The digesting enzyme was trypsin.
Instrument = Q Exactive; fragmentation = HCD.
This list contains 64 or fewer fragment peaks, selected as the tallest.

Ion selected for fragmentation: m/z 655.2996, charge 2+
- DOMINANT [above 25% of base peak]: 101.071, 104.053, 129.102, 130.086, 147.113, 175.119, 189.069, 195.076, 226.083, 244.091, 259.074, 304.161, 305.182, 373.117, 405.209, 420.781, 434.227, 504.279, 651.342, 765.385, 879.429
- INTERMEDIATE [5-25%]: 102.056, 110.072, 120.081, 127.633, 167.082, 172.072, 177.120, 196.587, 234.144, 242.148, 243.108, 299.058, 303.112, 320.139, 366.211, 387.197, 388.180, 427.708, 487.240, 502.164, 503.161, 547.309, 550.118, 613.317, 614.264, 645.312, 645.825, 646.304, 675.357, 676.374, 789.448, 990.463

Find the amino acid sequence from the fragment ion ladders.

Precursor at m/z 655.2996 and 2+, hence neutral mass 1308.585 Da.

y-ion series, C-terminus onward, starting at 19.018 (water plus a proton):
y1 175.119: +156.101 = R
y2 304.161: +129.042 = E
y3 405.209: +101.048 = T
y4 504.279: +99.070 = V
y5 651.342: +147.063 = F
y6 765.385: +114.043 = N
y7 879.429: +114.044 = N
Step from the final y ion to the whole peptide (MH+): 430.16 = a stretch of undetermined residues

b ladder as read from the N-terminus, with a proton (1.007) as the base:
b2 189.069: +188.062 = a gap that fits G + M, or S + T (order open)
b3 303.112: +114.043 = N

Between the cleavages of b 303.112 and y 879.429, by the precursor mass: 128.06 = Q

These steps get as far as (188.062 Da)NQNNFVTER, leaving the gaps open.

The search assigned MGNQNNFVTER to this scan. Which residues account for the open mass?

MG weighs 188.062, for the gap of 188.062.
Calculated mass 1308.588 Da; observed 1308.585 Da.

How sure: firm
Matched peaks: y1 +R = 175.119 | y2 +E = 304.161 | y3 +T = 405.209 | y4 +V = 504.279 | y5 +F = 651.342 | y6 +N = 765.385 | y7 +N = 879.429 | b2 +MG = 189.069 | b3 +N = 303.112 | y3-H2O = 387.197 | y3-NH3 = 388.180 | y8-NH3 = 990.463 | p-H2O²⁺ = 646.304 | internal GN = 172.072 | internal NQ = 243.108 | imm(Q) = 101.071 | imm(E) = 102.056 | imm(M) = 104.053 | imm(F) = 120.081